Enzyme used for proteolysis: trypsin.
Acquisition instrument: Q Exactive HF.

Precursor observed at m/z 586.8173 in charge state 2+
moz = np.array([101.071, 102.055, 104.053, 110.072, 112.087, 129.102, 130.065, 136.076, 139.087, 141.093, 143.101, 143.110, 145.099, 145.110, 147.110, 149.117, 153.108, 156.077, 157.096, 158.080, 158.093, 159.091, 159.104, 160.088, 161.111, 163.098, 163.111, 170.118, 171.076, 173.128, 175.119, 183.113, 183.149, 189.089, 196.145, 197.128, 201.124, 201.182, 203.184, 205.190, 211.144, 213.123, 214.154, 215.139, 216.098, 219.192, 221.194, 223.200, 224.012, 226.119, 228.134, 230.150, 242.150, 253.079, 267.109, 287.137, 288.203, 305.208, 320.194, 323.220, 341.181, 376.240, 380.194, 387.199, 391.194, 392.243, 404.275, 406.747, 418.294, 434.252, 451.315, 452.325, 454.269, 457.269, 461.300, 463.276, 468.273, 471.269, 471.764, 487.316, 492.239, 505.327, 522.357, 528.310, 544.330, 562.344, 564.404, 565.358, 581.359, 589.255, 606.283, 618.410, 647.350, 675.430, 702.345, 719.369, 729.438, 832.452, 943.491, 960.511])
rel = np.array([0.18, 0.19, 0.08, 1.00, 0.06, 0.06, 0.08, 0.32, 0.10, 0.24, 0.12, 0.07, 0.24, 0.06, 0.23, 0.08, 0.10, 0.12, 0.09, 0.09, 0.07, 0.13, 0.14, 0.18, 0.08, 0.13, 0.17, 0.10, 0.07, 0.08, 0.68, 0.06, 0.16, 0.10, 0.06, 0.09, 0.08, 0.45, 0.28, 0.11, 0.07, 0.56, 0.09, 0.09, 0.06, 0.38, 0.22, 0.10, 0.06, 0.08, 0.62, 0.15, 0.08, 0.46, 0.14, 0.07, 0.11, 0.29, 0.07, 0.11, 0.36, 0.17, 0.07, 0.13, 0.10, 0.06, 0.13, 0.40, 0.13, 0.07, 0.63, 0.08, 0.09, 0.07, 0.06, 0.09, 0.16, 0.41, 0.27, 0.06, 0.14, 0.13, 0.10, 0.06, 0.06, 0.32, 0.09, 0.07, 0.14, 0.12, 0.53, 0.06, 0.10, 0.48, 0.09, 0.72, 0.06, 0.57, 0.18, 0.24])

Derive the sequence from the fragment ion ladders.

The precursor at m/z 586.8173 with charge 2+ has a neutral mass of 1171.620 Da.

We read the y series from the C-terminus, starting from water plus a proton (19.018):
y1 175.119: +156.101 = R
y3 391.194: +216.075 = possibly D + T, or E + S (order not shown)
y4 492.239: +101.045 = T
y5 606.283: +114.044 = N
y6 719.369: +113.086 = L/I
y7 832.452: +113.083 = L/I
y8 960.511: +128.059 = Q
Going from the last y ion to the whole peptide (MH+): 212.12 = a gap, left open

b ladder from the N-terminus, baseline proton = 1.007:
b(n) 213.123: +212.116 = a gap, left open
b(n) 341.181: +128.058 = Q
b(n) 454.269: +113.088 = L/I

That gives [gap 212.116]QLLNT[gap 216.075]R; these steps do not settle the rest. I and L are not distinguished.

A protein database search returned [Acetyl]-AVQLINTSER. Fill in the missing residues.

212.116: [Acetyl]-AV, 212.116 by calculation
216.075: SE, 216.075 by calculation
The whole peptide comes to 1171.620 Da, against 1171.620 measured.

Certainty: 99%
Annotated peaks: immonium Q (101.07), immonium E (102.06), immonium R-NH3 (112.09), y1-NH3 (158.09), y1 (175.12), b2 (213.12), y2-NH3 (287.14), b3 (341.18), y3 (391.19), b4 (454.27), y4 (492.24), y5-NH3 (589.26), y5 (606.28), y6-NH3 (702.35), y6 (719.37), y7 (832.45), y8-NH3 (943.49), y8 (960.51)